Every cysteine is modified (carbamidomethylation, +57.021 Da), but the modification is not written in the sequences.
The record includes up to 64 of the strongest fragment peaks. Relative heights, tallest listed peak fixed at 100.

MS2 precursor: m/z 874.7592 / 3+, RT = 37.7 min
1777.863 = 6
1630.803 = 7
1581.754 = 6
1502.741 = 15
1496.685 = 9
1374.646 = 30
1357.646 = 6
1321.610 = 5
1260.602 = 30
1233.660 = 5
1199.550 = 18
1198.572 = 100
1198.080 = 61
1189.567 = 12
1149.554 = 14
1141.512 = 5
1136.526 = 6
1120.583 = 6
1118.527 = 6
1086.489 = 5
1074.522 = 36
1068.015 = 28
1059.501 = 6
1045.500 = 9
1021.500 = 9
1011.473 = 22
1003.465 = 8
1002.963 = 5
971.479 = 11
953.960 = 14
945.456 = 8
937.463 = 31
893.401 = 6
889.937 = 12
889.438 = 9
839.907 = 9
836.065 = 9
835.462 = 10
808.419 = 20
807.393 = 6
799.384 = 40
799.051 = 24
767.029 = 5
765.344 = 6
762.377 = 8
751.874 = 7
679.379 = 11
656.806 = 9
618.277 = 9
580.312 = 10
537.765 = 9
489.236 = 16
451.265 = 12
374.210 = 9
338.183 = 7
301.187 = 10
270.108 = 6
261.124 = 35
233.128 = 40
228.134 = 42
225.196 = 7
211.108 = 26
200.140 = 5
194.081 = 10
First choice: VQPYLDEFQKNWHEEVELYR
Est. probability: 99%
Modified residues: none
Formula: C121H172N30O36
Theoretical neutral mass: 2621.2551 Da
Precursor error: +0.3 ppm
Intensity explained: 79%
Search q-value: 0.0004
Protein: Apolipoprotein A-I (APOA1, A0A452S0P0)
Position in protein: 120-139
Precursor neutral mass: 2621.256 Da
Residues whose order the peaks leave open: V1-Q2, Y19-R20
Peak assignments: y_2 338.183; y_3 451.265; y_4 580.312; y_5 679.379; y_6 808.419; y_7 937.463; y_8 1074.522; y_8++ 537.765; y_9 1260.602; y_10 1374.646; y_11 1502.741; y_11++ 751.874; y_12 1630.803; y_13 1777.863; y_13++ 889.438; y_14++ 953.960; y_15++ 1011.473; y_16++ 1068.015; y_17++ 1149.554; y_18++ 1198.080; y_18+++ 799.051; b_2 228.134; y_12-NH3++ 807.393; y_15-NH3++ 1002.963; y_16-NH3++ 1059.501; y_18-NH3++ 1189.567; b_2-NH3 211.108; a_2 200.140; internal-PY-CO 233.128; internal-PY 261.124; internal-PYL 374.210; internal-PYLD 489.236; internal-PYLDE 618.277; internal-PYLDEF 765.344; y_18+++ 13C 799.384; y_13++ 13C 889.937; y_15-NH3++ 13C 1003.465; y_18++ 13C 1198.572

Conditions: The sample is from Ursus arctos arctos. Recorded for this sample: material: blood plasma (EDTA); extract: 50K MWCO filter permeate. Digestion enzyme: trypsin. Spectra were recorded on Q Exactive HF using HCD fragmentation.